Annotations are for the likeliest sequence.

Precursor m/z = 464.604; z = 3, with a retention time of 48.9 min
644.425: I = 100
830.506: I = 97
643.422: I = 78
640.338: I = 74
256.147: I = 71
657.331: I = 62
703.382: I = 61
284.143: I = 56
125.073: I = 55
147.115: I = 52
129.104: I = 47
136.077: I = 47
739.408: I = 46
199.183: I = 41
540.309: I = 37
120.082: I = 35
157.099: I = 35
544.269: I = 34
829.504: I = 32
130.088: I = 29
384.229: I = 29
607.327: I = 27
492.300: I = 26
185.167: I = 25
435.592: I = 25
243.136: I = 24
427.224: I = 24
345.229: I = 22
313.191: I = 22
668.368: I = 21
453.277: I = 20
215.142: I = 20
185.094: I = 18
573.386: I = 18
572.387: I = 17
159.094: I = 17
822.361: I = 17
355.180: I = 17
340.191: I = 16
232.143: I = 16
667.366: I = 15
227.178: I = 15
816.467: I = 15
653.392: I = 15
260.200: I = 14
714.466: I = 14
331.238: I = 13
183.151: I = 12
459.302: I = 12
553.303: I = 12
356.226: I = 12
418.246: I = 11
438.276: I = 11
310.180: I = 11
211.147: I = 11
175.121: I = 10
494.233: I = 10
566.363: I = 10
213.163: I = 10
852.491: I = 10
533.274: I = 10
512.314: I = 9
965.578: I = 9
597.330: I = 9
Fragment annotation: 147.115 y1 +K; 310.180 y2 +Y; 438.276 y3 +K; 553.303 y4 +D; 640.338 y5 +S; 739.408 y6 +V; 852.491 y7 +I; 965.578 y8 +L; 435.592 y11+++ +PLE; 185.094 b2 +SP; 427.224 b4 +LE; 540.309 b5 +L; 653.392 b6 +I; 129.104 y1-H2O; 130.088 y1-NH3; 157.099 a2; 340.191 PLE internal; 453.277 PLEL internal; 494.233 SDKY internal; 566.363 PLELI internal; 136.077 imm(Y)
Proposed peptide: SPLELIVSDKYK
Chance of being right: 99%
Elemental formula: C64H106N14O20 | Theoretical neutral mass: 1390.7708 Da | Intensity explained: 31% | Bonds covered: 10 of 11 | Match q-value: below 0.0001 | Observed mass: 1390.790 Da
Looks chimeric with: ILGLDVGSR (2+), giving 175.121 y1; 227.178 b2; 418.246 y4; 512.314 b5; 533.274 y5; 703.382 y7; 816.467 y8

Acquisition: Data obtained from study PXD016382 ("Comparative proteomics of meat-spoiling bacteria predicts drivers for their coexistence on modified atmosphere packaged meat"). Sample details: material: bacterial cells; medium: meat simulation medium; time: exponential growth phase. Cleaved with trypsin. Setup: Q Exactive HF-X, HCD.